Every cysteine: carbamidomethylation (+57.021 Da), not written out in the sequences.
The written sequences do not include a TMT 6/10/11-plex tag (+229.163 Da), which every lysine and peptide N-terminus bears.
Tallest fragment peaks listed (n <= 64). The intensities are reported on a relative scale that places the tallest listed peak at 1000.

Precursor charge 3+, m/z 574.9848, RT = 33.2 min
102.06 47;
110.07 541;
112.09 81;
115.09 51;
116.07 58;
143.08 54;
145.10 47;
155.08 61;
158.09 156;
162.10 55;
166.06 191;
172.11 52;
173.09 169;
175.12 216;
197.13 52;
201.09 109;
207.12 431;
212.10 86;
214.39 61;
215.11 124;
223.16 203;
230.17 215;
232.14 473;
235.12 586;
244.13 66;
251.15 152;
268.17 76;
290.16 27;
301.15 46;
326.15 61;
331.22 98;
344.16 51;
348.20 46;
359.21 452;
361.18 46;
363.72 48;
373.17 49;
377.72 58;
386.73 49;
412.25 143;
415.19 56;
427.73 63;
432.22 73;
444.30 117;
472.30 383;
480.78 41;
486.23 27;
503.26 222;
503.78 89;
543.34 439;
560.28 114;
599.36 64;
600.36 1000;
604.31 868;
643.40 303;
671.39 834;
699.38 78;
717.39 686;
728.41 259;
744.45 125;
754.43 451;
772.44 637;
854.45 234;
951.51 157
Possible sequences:
1. EIAGATPHITAAEGR, probability 99%
PTMs: only the fixed ones; Monoisotopic mass: 1721.9263 Da; Mass error: +3.6 ppm; Share of listed intensity explained: 88%; Protein: MICOS complex subunit Mic60 (Immt, Q8CAQ8); Protein positions: 315-329; Taxon: Mus musculus; Measured neutral mass: 1721.933 Da; Order not fixed by the main ion series: none
Marked peaks:
ion	m/z
E immonium	102.06
H immonium	110.07
R-NH3 immonium	112.09
internal AA-CO	115.09
internal AA	143.08
internal AT-CO	145.10
internal AT-H2O	155.08
y1-NH3	158.09
internal AT	173.09
y1	175.12
internal AE	201.09
internal PH-CO	207.12
y2-NH3	215.11
internal HI-CO	223.16
whole tag	230.17
y2	232.14
internal PH	235.12
internal TAA	244.13
internal HI	251.15
internal AGAT	301.15
a1	331.22
y3-NH3	344.16
internal PHI	348.20
b1	359.21
y3	361.18
internal TAAE	373.17
y4-NH3	415.19
y8++	427.73
y4	432.22
a2	444.30
b2	472.30
y5-NH3	486.23
y5	503.26
b8++	503.78
b3	543.34
b4	600.36
y6	604.31
a5	643.40
b5	671.39
y7-H2O	699.38
y7	717.39
a6	744.45
b6-H2O	754.43
b6	772.44
y8	854.45
y9	951.51

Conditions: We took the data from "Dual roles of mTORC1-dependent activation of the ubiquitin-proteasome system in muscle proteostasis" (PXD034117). Sample species: Mus musculus. Experimental condition: material: skeletal muscle. The peptides result from digestion with trypsin. Acquisition instrument: Q Exactive HF.